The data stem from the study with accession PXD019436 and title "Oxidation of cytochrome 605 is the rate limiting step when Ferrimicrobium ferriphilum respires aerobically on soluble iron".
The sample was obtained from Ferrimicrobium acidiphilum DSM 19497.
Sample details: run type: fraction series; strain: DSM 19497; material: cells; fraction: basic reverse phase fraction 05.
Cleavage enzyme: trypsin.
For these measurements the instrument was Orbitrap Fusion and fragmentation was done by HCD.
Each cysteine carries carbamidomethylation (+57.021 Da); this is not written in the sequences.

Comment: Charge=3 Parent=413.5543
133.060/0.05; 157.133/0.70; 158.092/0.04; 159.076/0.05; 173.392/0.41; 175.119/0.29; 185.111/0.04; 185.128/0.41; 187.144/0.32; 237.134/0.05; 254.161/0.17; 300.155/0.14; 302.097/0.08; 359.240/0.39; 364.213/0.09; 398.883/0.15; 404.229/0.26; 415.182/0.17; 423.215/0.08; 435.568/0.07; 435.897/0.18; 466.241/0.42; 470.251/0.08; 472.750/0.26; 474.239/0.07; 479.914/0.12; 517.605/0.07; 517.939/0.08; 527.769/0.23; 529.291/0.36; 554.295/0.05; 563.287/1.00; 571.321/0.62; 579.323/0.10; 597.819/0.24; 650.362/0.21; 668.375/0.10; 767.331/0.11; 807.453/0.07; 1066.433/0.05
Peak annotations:
563.287	y10++
157.133	a2+
571.321	y5+
466.241	int DPRP
185.128	b2+
359.240	y3+
175.119	y1+
404.229	y7-NH3++
527.769	y9++
650.362	int PRPDLA
415.182	b4+
254.161	int PR
300.155	b3+
579.323	int PRPDL
364.213	y6++
302.097	int ADD
470.251	y8++
807.453	y7-NH3+
554.295	y5-NH3+
158.092	y1-NH3+
Peptide: LADDPRPDLAR [99%]
Modified residues: none | Calculated monoisotopic mass: 1237.6415 Da | Precursor error: -0.3 ppm | Intensity explained: 66% | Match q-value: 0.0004 | Taxon: Ferrimicrobium acidiphilum | Order not shown by the fragments: P7-D8, L9-A10